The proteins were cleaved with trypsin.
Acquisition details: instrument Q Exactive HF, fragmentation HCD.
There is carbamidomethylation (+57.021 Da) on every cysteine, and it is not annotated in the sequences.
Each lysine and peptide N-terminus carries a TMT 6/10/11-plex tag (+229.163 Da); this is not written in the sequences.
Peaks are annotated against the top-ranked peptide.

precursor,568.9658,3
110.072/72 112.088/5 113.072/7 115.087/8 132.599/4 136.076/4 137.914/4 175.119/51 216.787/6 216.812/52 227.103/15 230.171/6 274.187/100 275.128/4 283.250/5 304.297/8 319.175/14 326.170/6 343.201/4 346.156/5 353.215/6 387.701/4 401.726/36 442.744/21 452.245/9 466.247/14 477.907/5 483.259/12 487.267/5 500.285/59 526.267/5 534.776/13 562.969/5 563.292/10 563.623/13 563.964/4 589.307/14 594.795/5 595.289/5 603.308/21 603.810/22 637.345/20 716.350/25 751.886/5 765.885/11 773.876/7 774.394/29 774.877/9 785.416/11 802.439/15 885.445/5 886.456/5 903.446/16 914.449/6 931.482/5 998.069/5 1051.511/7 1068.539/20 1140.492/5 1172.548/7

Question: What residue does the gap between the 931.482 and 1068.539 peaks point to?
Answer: The gap is 137.057, which matches histidine (H), residue mass 137.059.

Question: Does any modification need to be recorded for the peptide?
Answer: Modifications to report: none.

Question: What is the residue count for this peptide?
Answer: It has 12 residues.

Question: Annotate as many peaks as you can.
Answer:
- y1 +R, 175.119
- y2 +V, 274.187
- y4 +PE, 500.285
- y5 +H, 637.345
- y5^2, 319.175
- y6 +H, 774.394
- y6^2, 387.701
- y7 +E, 903.446
- y10 +PGD, 1172.548
- b5, 802.439
- b5^2, 401.726
- b6 +E, 931.482
- b6^2, 466.247
- b7 +H, 1068.539
- b7^2, 534.776
- b8^2 +H, 603.308
- b10^2 +PE, 716.350
- b11^2 +V, 765.885
- y4-NH3, 483.259
- y7-H2O, 885.445
- b5-NH3, 785.416
- b6-NH3, 914.449
- b7-NH3, 1051.511
- b7-NH3^2, 526.267
- b8-NH3^2, 594.795
- p-H2O^3, 562.969
- p-NH3^3, 563.292
- int(PE), 227.103
- int(HH), 275.128
- int(PEV), 326.170
- imm(H), 110.072
- imm(R-NH3), 112.088
- intact tag, 230.171
- p-NH3^3 iso1, 563.623
- b8^2 iso1, 603.810
- y7-H2O iso1, 886.456

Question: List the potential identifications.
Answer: {"FRPGDEHHPEVR": "firm, 98%"}

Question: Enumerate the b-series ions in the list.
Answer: b5, b6, b7, b8, b10 and b11.

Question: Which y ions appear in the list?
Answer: y1, y2, y4, y5, y6, y7 and y10.

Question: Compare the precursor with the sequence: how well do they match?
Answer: That is an error of +3.6 ppm, since the calculated m/z is 568.9638.